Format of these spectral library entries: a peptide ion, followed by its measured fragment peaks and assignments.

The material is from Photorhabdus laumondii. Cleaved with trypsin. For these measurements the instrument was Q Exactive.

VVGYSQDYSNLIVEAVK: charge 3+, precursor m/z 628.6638
130.086 <10> = y1-NH3
132.081 <8>
136.076 <91> = imm. Y
147.113 <23> = y1
171.149 <76> = a2
185.165 <11> = int. IV-CO
187.086 <8>
193.097 <17> = int. GY-CO
199.144 <37> = b2
199.180 <8>
200.138 <7>
202.082 <8> = int. SN
213.160 <10> = int. IV
216.099 <11> = int. SQ
221.092 <8> = int. GY
229.118 <9> = int. VE
246.124 <18>
246.181 <16> = y2
251.103 <9> = int. YS
256.166 <14> = b3
258.090 <8>
274.119 <10>
300.156 <24> = int. VEA
314.097 <7>
315.203 <16>
317.218 <22> = y3
331.125 <18> = int. SQD
391.234 <12> = a4
399.225 <8> = int. VEAV
402.234 <8>
403.697 <40>
413.240 <18> = int. IVEA
414.176 <8>
419.230 <7> = b4
428.252 <7> = y4-H2O
446.262 <34> = y4
453.199 <16>
492.188 <7>
494.184 <7> = int. YSQD
533.204 <6>
545.330 <100> = y5
549.308 <9>
551.209 <13>
658.414 <95> = y6
668.815 <8>
687.286 <11>
709.335 <14>
749.347 <34> = b7
771.498 <26> = y7
806.386 <66>
806.867 <6>
807.356 <6>
850.350 <26>
885.546 <23> = y8
912.407 <6> = b8
955.549 <10> = y9-NH3
972.572 <27> = y9
981.400 <28>
1036.489 <8>
1080.462 <9>
1095.477 <8> = b10-H2O
1113.488 <10> = b10
1135.637 <9> = y10
1250.667 <12> = y11
Chance of being right: 99%

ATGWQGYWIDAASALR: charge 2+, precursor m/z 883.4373
131.118 <19>
136.076 <9> = imm. Y
159.077 <10> = int. TG
159.092 <60> = imm. W
171.113 <8>
175.119 <28> = y1
187.071 <12> = int. DA
211.145 <7>
212.103 <11> = b3-H2O
216.097 <10>
216.114 <16> = int. GW-CO
225.124 <12>
242.150 <51>
244.109 <22> = int. GW
258.110 <14> = int. DAA
274.188 <14>
289.161 <8>
298.120 <8>
315.146 <8> = int. WQ
316.129 <8>
335.150 <6>
345.141 <7> = int. DAAS
370.187 <6>
371.194 <42> = int. IDAA
372.166 <11> = int. GWQ
388.198 <31> = a4
389.207 <7> = a4 13C
416.193 <16> = b4
436.232 <18>
444.187 <8>
446.275 <11> = y4
517.314 <9> = y5
529.281 <9>
544.253 <9> = b5
557.274 <15>
588.349 <30> = y6
636.355 <9>
688.369 <9>
703.374 <43> = y7
711.866 <25>
746.320 <6> = b7-H2O
750.393 <14>
802.463 <15>
816.459 <43> = y8
837.422 <49>
874.429 <29> = parent-H2O^2+
965.529 <16>
979.496 <9>
980.501 <12>
984.490 <43>
987.510 <7>
1002.539 <73> = y9
1081.507 <9>
1096.569 <16>
1098.535 <95>
1165.602 <23> = y10
1194.598 <7>
1211.620 <69>
1222.623 <100> = y11
1333.659 <15> = y12-NH3
1350.682 <32> = y12
1397.698 <47>
1422.727 <26>
1526.742 <54>
Chance of being right: 99%

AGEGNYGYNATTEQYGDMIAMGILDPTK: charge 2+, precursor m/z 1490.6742
248.161 <8> = y2
327.203 <7> = y3-H2O
345.214 <100> = y3
412.146 <12> = b5-NH3
429.173 <6> = b5
460.241 <34> = y4
547.216 <16>
557.199 <8>
564.243 <7> = a6
573.325 <32> = y5
575.211 <17> = b6-NH3
592.237 <17> = b6
614.221 <5>
632.232 <16> = b7-NH3
649.257 <7> = b7
686.409 <10> = y6
743.430 <52> = y7
767.301 <8>
777.289 <6>
784.326 <6> = a8
794.311 <8> = b8-H2O
795.298 <19> = b8-NH3
812.321 <12> = b8
874.470 <37> = y8
892.315 <7>
908.355 <6> = b9-H2O
909.341 <14> = b9-NH3
926.365 <14> = b9
945.508 <65> = y9
962.369 <6>
963.356 <7>
979.392 <7> = b10-H2O
980.378 <23> = b10-NH3
997.402 <22> = b10
1058.593 <15> = y10
1080.443 <7> = b11-H2O
1081.430 <12> = b11-NH3
1098.449 <8> = b11
1164.467 <6>
1181.507 <8>
1182.484 <6>
1189.636 <23> = y11
1304.663 <10> = y12
1310.540 <6> = b13-H2O
1311.527 <7> = b13-H2O 13C
1328.541 <7> = b13
1361.683 <52> = y13
1439.585 <6> = b14-NH3
1456.596 <7> = b14
1482.175 <7>
1524.745 <41> = y14
1635.784 <15> = y15-NH3
1652.808 <23> = y15
1781.848 <24> = y16
1882.900 <34> = y17
1983.955 <37> = y18
2036.873 <6>
2054.996 <23> = y19
2056.955 <12>
2151.992 <6> = y20-NH3
2169.018 <26> = y20
2332.097 <7> = y21
2389.109 <16> = y22
2390.103 <27> = y22 13C
Chance of being right: 99%

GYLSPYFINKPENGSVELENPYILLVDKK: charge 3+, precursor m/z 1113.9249
233.129 <19> = int. PY-CO
261.124 <28> = int. PY
275.208 <33> = y2
289.155 <12>
334.177 <72> = b3
374.208 <10> = int. PYI
376.186 <13>
390.236 <26> = y3
403.197 <14> = b4-H2O
408.192 <26> = int. PYF
421.209 <57> = b4
489.305 <25> = y4
495.223 <9> = int. SPYF
521.279 <12> = int. PYFI
544.841 <12> = y9^2+
601.864 <9> = y10^2+
602.386 <31> = y5
608.310 <14>
635.320 <10> = int. PYFIN
681.326 <9> = b6
715.474 <36> = y6
738.364 <10>
763.414 <24> = int. PYFINK
814.477 <9>
826.404 <11>
828.394 <15> = b7
828.556 <14> = y7
941.481 <12> = b8
955.447 <13>
973.857 <13>
991.639 <10>
1068.531 <11>
1069.517 <12>
1074.499 <10>
1075.508 <11>
1079.079 <20> = y19^2+
1088.675 <100> = y9
1105.063 <10>
1143.126 <10> = y20^2+
1185.686 <10> = y10-NH3
1188.597 <17>
1200.150 <17> = y21^2+
1202.718 <57> = y10
1216.610 <10>
1248.640 <10>
1256.699 <14> = y22^2+
1330.231 <13> = y23^2+
1330.724 <25> = y23^2+ 13C
1331.242 <18> = y23^2+ 13C2
1331.755 <52> = y11
1350.683 <10>
1351.669 <9>
1411.754 <9> = y24^2+
1415.719 <13>
1444.846 <27> = y12
1451.774 <20> = y25-NH3^2+
1460.281 <68> = y25^2+
1475.721 <12>
1503.811 <24> = y26^2+
1528.801 <9>
1529.768 <9>
1573.887 <31> = y13
1717.850 <9>
2157.153 <25> = y19
Chance of being right: 99%